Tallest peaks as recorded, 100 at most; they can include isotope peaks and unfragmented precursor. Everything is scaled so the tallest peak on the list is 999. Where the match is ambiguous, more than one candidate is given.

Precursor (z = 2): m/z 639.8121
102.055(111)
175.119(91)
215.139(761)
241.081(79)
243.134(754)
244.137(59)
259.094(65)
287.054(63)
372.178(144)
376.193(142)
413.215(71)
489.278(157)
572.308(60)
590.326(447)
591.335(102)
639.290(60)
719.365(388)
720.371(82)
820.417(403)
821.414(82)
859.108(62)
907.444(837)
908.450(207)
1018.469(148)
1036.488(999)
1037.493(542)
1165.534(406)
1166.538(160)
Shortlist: {"IEESTETLNSR": "99%"}
PTMs: none
Molecular formula: C51H87N15O23
Cleavages seen: 9 of 10
Protein's organism: Eubacterium maltosivorans
Interpreted peaks: 175.12 y1+; 376.19 y3+; 489.28 y4+; 590.33 y5+; 719.37 y6+; 820.42 y7+; 907.44 y8+; 1036.49 y9+; 1165.53 y10+; 243.13 b2+; 372.18 b3+; 215.14 a2+; 241.08 internal EE-H2O; 259.09 internal EE; 102.06 E immonium; 244.14 b2+ M+1; 720.37 y6+ M+1; 821.41 y7+ M+1; 908.45 y8+ M+1; 1037.49 y9+ M+1; 1166.54 y10+ M+1

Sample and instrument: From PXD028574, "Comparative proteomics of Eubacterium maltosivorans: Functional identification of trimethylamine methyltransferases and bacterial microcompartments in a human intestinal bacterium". Biological source: Eubacterium maltosivorans. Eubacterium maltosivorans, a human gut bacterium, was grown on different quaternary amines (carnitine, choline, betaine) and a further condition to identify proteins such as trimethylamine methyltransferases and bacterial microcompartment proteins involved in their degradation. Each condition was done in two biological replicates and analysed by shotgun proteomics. Digestion protease: trypsin. Instrument: Orbitrap Exploris 480 (fragmentation by HCD).